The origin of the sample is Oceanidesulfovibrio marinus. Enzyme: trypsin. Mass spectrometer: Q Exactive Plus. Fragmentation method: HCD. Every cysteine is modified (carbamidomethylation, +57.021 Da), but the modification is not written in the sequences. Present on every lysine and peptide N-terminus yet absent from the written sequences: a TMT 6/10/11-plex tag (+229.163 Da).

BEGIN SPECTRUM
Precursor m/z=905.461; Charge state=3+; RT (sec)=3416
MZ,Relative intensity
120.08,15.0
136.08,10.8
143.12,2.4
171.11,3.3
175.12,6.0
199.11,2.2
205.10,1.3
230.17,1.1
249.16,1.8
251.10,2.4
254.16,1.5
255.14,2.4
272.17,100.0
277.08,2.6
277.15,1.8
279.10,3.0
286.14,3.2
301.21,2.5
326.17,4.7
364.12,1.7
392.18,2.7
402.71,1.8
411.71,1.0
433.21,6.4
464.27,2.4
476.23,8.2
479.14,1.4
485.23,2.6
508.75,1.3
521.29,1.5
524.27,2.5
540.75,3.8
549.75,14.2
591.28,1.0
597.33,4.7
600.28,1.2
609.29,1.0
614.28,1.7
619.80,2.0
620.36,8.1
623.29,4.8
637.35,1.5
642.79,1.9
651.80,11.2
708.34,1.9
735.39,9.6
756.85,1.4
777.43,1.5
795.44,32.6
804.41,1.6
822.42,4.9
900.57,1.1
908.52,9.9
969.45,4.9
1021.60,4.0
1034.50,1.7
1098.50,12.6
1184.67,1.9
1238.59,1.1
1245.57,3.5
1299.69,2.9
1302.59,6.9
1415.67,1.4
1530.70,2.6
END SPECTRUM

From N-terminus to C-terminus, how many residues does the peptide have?
Peptide length = 22 residues.

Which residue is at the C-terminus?
Arginine (R).

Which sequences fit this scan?
AYGVDSM(ox)EFGIDYIIPTPLDPR, 99%

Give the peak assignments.
120.08 -> imm. F | 136.08 -> imm. Y | 143.12 -> int GI-CO | 171.11 -> int GI | 175.12 -> y1 | 199.11 -> int PT | 205.10 -> int FG | 230.17 -> intact tag | 249.16 -> int YI-CO | 251.10 -> int DY-CO | 254.16 -> y2-H2O | 255.14 -> y2-NH3 | 272.17 -> y2 | 277.08 -> int M(ox)E | 277.15 -> int YI | 279.10 -> int DY | 286.14 -> int GID | 301.21 -> b1 | 326.17 -> int PLD | 364.12 -> int SM(ox)E | 392.18 -> int IDY | 433.21 -> int FGID | 464.27 -> b2 | 479.14 -> int DSM(ox)E | 521.29 -> b3 | 524.27 -> int PTPLD | 597.33 -> y5 | 620.36 -> b4 | 735.39 -> b5 | 777.43 -> y7-H2O | 795.44 -> y7 | 804.41 -> b6-H2O | 822.42 -> b6 | 908.52 -> y8 | 969.45 -> b7 | 1021.60 -> y9 | 1034.50 -> b8-CH4SO | 1098.50 -> b8 | 1184.67 -> y10 | 1238.59 -> b10-CH4SO | 1245.57 -> b9 | 1299.69 -> y11 | 1302.59 -> b10 | 1415.67 -> b11 | 1530.70 -> b12

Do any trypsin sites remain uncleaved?
No site was missed.